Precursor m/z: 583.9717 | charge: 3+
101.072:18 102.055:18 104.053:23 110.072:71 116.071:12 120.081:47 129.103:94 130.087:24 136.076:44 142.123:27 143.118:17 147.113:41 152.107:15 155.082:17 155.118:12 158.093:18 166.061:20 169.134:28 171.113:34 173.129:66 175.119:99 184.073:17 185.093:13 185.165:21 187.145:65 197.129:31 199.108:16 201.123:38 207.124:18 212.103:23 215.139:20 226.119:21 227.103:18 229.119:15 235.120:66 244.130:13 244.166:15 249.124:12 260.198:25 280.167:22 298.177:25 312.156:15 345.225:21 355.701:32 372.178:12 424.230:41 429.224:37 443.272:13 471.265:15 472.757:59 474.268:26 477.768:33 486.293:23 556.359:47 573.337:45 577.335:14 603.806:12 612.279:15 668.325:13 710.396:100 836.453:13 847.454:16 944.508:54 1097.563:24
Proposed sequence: LTTVEFDPHHVEVAR (prob. 0.99)
Mods: none
Monoisotopic mass: 1748.8846 Da
Error: +5.0 ppm
Intensity explained: 56%
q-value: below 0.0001
From protein: O-methyltransferase family 3 (NCU09674, Q1K6Q9)
Species: Neurospora crassa
Measured neutral mass: 1748.893 Da
Stretches of unproven order: L1-T2, T3-V4, F6-D7, V13-A14
Peak identities:
175.119,y1
345.225,y3
474.268,y4
573.337,y5
710.396,y6
355.701,y6(2+)
847.454,y7
424.230,y7(2+)
944.508,y8
472.757,y8(2+)
603.806,y10(2+)
668.325,y11(2+)
215.139,b2
158.093,y1-17
197.129,b2-18
298.177,b3-18
187.145,a2
143.118,int. VA-28
171.113,int. VA
173.129,int. TV-28
201.123,int. TV
207.124,int. PH-28
229.119,int. VE
235.120,int. PH
372.178,int. PHH
102.055,Imm-E
110.072,Imm-H
120.081,Imm-F

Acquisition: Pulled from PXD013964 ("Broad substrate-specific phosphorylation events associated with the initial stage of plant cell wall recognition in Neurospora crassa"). Material from Neurospora crassa was analysed. Conditions of this sample: strain: FGSC 2489; genotype: wild type; medium: Vogel's salts, pre-grown on 2% sucrose; treatment: D-galacturonic acid + L-rhamnose; dose: 1 mM each; time: 2 minute. Peptides were generated by digestion with trypsin. MS/MS acquired on Q Exactive.